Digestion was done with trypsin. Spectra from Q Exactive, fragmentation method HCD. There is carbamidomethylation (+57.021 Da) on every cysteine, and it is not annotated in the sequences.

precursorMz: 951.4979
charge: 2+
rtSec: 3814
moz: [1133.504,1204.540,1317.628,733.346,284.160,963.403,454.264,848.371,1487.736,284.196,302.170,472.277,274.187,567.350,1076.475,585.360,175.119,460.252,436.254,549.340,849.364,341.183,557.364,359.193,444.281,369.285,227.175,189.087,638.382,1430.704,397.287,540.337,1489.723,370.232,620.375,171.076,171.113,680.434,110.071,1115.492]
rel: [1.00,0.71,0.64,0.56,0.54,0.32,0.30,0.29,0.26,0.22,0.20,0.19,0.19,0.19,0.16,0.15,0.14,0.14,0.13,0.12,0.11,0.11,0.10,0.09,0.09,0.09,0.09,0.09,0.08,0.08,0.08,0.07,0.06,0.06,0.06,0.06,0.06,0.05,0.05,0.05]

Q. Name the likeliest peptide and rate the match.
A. STLLGILAGLDDGSEGEVR
Posterior probability: 99%

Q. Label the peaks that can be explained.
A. 171.076 b2-H2O, 171.113 internal LG, 175.119 y1, 189.087 b2, 227.175 internal LL, 274.187 y2, 284.160 b3-H2O, 284.196 internal LLG, 302.170 b3, 444.281 a5, 454.264 b5-H2O, 460.252 y4, 472.277 b5, 557.364 a6, 567.350 b6-H2O, 585.360 b6, 680.434 b7-H2O, 733.346 y7, 848.371 y8, 963.403 y9, 1076.475 y10, 1115.492 y11-H2O, 1133.504 y11, 1204.540 y12, 1317.628 y13, 1430.704 y14, 1487.736 y15

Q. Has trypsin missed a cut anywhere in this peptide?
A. No missed cleavages.

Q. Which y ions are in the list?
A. y1, y2, y4, y7, y8, y9, y10, y11, y12, y13, y14 and y15.

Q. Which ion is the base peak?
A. m/z 1133.504 is y11: the last 11 residues (GLDDGSEGEVR), charge 1+.

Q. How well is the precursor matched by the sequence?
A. Error in ppm: +3.7 (calculated m/z 951.4944).